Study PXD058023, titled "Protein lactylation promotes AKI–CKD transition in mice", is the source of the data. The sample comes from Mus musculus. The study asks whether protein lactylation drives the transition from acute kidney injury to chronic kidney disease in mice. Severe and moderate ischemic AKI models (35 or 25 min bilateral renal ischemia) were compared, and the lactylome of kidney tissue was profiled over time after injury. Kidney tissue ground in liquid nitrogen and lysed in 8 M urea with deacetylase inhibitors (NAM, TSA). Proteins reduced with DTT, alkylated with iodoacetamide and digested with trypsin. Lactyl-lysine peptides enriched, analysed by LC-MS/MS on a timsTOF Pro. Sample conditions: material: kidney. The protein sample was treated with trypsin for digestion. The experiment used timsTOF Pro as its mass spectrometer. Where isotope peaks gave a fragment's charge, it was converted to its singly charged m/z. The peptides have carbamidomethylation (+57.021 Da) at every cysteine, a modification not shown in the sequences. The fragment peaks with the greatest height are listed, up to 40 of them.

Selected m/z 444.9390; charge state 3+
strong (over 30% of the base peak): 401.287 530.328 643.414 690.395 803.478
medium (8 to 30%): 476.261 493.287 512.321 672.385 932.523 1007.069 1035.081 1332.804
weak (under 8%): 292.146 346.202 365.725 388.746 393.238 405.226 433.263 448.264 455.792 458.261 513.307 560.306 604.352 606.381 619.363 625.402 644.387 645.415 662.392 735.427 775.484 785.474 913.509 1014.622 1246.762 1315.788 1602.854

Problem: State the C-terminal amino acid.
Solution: Arginine, symbol R.

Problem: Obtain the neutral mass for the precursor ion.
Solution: 1331.795 Da [(m/z − 1.00728) × 3].

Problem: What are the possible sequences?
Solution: GPHLAK[hydroxyisobutyryl]LELIR - high

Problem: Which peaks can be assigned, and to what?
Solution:
530.328  y4
690.395  b6
643.414  y5
401.287  y3
803.478  b7
1332.804  precursor
476.261  b5
512.321  y4-H2O
672.385  b6-H2O
932.523  b8
625.402  y5-H2O
393.238  b7-H2O++
513.307  y4-NH3
775.484  a7
455.792  y7-H2O++
292.146  b3
405.226  b4
448.264  a5
785.474  b7-H2O

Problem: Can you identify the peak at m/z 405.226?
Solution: m/z 405.226 is identified as b4, representing the first 4 residues (GPHL), charge 1+.

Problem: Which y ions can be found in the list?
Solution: y3, y4 and y5.

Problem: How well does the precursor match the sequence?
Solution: Calculated m/z: 444.9381; error: +2.0 ppm.

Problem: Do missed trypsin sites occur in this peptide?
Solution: Zero missed sites.